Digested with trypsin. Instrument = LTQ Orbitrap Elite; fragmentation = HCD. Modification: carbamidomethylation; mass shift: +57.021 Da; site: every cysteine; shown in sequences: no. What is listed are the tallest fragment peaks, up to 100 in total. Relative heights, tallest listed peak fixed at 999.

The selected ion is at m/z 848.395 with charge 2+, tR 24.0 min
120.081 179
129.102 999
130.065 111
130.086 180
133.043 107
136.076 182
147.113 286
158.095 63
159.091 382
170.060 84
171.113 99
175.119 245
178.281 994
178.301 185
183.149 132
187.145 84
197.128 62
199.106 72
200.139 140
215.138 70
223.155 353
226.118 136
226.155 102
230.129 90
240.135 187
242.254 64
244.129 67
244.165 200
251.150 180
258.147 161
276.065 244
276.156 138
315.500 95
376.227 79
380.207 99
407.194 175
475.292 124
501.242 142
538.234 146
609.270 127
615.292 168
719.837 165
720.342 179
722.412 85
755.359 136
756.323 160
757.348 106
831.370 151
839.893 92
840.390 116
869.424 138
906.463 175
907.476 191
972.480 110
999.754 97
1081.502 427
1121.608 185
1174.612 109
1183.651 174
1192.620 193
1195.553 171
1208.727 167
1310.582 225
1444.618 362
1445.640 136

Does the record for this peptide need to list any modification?
Modifications to report: none.

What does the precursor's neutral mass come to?
With 1.00728 as the proton mass, (m/z − 1.00728) × 2 = 1694.775 Da.

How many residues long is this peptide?
14 amino acid residues.

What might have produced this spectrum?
{"WAKDNPDLFAMMEK": "99%"}

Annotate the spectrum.
147.113: y1; 276.156: y2; 407.194: y3; 538.234: y4; 609.270: y5; 869.424: y7; 1081.502: y9; 1195.553: y10; 1310.582: y11; 719.837: y12²⁺; 755.359: y13²⁺; 501.242: b4; 615.292: b5; 129.102: y1-H2O; 130.086: y1-NH3; 258.147: y2-H2O; 230.129: a2; 839.893: precursor-NH3²⁺; 120.081: imm. F; 159.091: imm. W; 720.342: y12²⁺ iso1; 840.390: precursor-NH3²⁺ iso1

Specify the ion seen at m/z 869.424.
m/z 869.424 is identified as y7, representing the last 7 residues (LFAMMEK), charge 1+.

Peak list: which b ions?
b4 and b5.

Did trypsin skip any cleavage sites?
It contains 1, located after K3.

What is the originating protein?
WD repeat-containing protein 35 (Wdr35, Q8BND3), residues 601 to 614.